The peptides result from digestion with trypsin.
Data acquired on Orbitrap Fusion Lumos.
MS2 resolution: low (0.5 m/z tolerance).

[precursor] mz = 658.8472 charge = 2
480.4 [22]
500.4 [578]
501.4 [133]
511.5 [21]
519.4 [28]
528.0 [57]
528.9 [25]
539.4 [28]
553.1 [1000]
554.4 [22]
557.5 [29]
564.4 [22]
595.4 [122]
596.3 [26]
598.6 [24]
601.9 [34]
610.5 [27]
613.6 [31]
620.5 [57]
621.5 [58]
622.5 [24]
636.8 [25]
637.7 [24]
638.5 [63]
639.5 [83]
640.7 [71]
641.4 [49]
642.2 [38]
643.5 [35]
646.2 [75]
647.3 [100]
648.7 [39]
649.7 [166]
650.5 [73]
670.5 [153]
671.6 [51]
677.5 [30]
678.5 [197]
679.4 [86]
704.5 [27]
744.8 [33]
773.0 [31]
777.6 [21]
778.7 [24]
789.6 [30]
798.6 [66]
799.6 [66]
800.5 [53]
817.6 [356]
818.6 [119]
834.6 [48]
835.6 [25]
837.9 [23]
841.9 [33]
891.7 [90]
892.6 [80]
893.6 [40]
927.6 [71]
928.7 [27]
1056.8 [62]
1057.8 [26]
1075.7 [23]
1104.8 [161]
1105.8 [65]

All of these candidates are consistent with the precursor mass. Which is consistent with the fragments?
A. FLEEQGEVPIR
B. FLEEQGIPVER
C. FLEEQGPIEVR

(B)
The number of matched b and y ions is 9 for A, 11 for B and 9 for C.

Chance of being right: 99%
Fragment ions:
| m/z | ion |
|---|---|
| 500.4 | y4 |
| 817.6 | b7 |
| 670.5 | y6 |
| 595.4 | y5-H2O |
| 818.6 | b7 13C |
| 647.3 | b5 |
| 927.6 | y8 |
| 798.6 | y7 |
| 1056.8 | y9 |
| 671.6 | y6 13C |
| 613.6 | y5 |
| 519.4 | b4 |
| 928.7 | y8 13C |
| 704.5 | b6 |
| 1057.8 | y9 13C |
| 596.3 | y5-H2O 13C |